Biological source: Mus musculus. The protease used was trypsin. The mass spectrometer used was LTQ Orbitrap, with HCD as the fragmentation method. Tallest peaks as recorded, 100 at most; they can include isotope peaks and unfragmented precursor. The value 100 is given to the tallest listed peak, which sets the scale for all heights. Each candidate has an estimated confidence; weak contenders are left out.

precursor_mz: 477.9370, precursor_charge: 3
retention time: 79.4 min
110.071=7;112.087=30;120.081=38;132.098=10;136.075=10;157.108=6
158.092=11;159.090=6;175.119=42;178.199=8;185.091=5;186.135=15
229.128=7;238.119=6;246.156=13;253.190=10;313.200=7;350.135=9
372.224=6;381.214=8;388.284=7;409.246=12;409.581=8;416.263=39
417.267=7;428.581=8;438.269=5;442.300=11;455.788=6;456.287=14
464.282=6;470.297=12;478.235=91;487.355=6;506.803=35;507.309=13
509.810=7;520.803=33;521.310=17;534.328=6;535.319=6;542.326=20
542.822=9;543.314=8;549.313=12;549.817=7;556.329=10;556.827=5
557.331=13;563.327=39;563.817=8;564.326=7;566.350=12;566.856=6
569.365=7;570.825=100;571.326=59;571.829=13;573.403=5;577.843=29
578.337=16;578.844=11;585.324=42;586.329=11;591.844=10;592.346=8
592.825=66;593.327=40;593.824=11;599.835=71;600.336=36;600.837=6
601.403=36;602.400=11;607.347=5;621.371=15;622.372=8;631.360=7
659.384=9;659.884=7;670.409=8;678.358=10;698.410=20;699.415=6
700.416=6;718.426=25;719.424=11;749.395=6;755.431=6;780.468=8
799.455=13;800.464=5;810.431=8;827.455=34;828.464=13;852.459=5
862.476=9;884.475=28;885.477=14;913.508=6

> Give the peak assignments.
| m/z | ion |
|---|---|
| 112.087 | imm R-NH3 |
| 120.081 | imm F |
| 157.108 | y1-H2O |
| 158.092 | y1-NH3 |
| 175.119 | y1 |
| 229.128 | y2-NH3 |
| 246.156 | y2 |
| 416.263 | y4 |
| 417.267 | y4+i |
| 509.810 | y9^2 |
| 563.327 | y5 |
| 564.326 | y5+i |
| 566.350 | y10^2 |
| 566.856 | y10^2+i |
| 659.384 | y12^2 |
| 659.884 | y12^2+i |
| 678.358 | y6 |
| 749.395 | y7 |
| 862.476 | y8 |

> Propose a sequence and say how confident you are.
1) NGELK[+28.0313]LADFGLAR (strong)

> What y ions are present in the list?
y1, y2, y4, y5, y6, y7, y8, y9, y10 and y12.